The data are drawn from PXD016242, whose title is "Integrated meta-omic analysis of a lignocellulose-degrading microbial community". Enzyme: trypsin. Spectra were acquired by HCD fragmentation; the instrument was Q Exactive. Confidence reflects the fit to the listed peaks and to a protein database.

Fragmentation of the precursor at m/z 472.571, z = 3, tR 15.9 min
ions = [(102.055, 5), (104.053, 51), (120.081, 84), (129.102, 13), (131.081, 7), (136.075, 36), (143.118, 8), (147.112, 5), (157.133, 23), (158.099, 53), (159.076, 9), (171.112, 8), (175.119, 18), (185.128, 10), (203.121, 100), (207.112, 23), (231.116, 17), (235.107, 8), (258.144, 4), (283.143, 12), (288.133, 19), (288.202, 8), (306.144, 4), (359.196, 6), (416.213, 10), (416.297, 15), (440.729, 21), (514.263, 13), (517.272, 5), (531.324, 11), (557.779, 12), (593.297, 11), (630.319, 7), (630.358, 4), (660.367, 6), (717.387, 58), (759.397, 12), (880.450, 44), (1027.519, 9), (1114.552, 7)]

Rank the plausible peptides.
MVASFYGEDKIR
Estimated probability: 0.99
Alternative assignments: -

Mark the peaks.
mz,ion
203.12,a2
120.08,immonium F
717.39,y6
104.05,immonium M
880.45,y7
136.08,immonium Y
207.11,SF-CO internal
440.73,y7++
288.13,ASF-H2O internal
175.12,y1
231.12,b2
416.30,y3
514.26,y8++
557.78,y9++
593.30,y10++
531.32,y4
159.08,AS internal
1027.52,y8
171.11,VA internal
235.11,SF internal
143.12,VA-CO internal
288.20,y2
131.08,AS-CO internal
1114.55,y9
359.20,y6++
660.37,y5
102.06,immonium E
306.14,ASF internal
258.14,VAS internal